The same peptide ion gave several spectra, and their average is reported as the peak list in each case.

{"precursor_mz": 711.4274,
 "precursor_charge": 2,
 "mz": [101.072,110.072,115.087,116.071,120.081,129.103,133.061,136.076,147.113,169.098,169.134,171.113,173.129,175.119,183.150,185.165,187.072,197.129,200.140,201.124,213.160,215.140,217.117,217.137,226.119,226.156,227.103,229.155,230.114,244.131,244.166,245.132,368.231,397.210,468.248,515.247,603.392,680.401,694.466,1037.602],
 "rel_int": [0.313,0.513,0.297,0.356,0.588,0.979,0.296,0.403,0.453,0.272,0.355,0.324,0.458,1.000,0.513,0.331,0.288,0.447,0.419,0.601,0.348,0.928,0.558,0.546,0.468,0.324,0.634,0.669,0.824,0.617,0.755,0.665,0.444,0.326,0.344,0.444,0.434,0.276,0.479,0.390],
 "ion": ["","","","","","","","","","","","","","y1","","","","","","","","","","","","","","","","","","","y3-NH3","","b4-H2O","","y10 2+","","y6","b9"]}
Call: SERIEIPVLPLR
Conf.: good, 90%
Other contenders: -
Formula: C64H112N18O18
Calculated monoisotopic mass: 1420.8402 Da
Bond coverage: 4 of 11
Residues whose order the peaks leave open: S1-E2, R3-I6, P7-L9, P10-L11

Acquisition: Species: Escherichia coli. The method of fragmentation was HCD.